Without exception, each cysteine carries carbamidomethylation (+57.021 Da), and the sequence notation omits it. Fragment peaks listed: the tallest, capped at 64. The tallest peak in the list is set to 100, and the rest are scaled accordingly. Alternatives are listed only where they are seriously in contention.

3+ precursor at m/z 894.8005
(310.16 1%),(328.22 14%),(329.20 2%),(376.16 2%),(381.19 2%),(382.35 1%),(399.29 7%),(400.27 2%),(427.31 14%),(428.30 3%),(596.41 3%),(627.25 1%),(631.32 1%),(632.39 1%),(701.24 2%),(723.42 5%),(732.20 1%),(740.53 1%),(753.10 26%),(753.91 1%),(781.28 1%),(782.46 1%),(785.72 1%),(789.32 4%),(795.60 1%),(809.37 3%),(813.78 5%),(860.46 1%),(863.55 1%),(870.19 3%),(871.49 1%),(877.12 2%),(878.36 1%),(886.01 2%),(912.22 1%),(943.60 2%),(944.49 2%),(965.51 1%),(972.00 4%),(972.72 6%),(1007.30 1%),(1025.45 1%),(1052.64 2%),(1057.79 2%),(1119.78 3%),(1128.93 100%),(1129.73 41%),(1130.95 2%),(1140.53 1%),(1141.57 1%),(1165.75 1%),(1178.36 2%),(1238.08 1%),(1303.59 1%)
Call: VDLVPTDGFLYPNAVLEEHGILDR, fairly confident
Modifications: none
Formula: C122H188N30O38
Calculated mass: 2681.3701 Da
Precursor mass error: +3.6 ppm
Explained intensity: 58%
Bond coverage: 5 of 23
Protein's organism: Cutibacterium granulosum
Order taken from the database: V1-L3, P5-D7, G8-F9, Y11-R24
Assigned peaks: 328.22 b3+ | 427.31 b4+ | 428.30 b4+ M+1 | 753.10 y20+++ | 813.78 y14++ | 870.19 y15++ | 972.00 y17++ | 1057.79 b10+ | 1119.78 y20-H2O++ | 1128.93 y20++

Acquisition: The sample is from Cutibacterium granulosum DSM 20700. Proteolytic enzyme: trypsin. Which instrument and fragmentation? Orbitrap Fusion Lumos and CID. Fragment m/z values are accurate only to about 0.5.